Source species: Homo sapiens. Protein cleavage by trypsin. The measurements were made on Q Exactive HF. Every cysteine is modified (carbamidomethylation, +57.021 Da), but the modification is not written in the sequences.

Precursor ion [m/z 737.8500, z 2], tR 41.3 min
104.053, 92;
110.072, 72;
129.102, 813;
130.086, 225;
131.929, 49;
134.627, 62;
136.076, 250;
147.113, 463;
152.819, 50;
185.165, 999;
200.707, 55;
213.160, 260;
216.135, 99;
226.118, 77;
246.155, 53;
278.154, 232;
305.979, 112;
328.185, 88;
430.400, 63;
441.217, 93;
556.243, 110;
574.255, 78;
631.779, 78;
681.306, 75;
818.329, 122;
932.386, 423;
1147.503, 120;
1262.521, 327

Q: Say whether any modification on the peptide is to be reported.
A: No, none.

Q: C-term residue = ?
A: K, lysine.

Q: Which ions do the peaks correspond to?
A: imm. M 104.053 | y1-18 129.102 | y1-17 130.086 | imm. Y 136.076 | y1 147.113 | a2 185.165 | b2 213.160 | internal SK 216.135 | y2 278.154 | b3 328.185 | y3 441.217 | y4 556.243 | y9^2 574.255 | y10^2 631.779 | y11^2 681.306 | y6 818.329 | y7 932.386 | y9 1147.503 | y10 1262.521

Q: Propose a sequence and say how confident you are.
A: LVDSKNFDDYMK
Confidence: 99%

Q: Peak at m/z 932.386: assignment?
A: The annotation at m/z 932.386 is y7, which stands for the last 7 residues (NFDDYMK), charge 1+.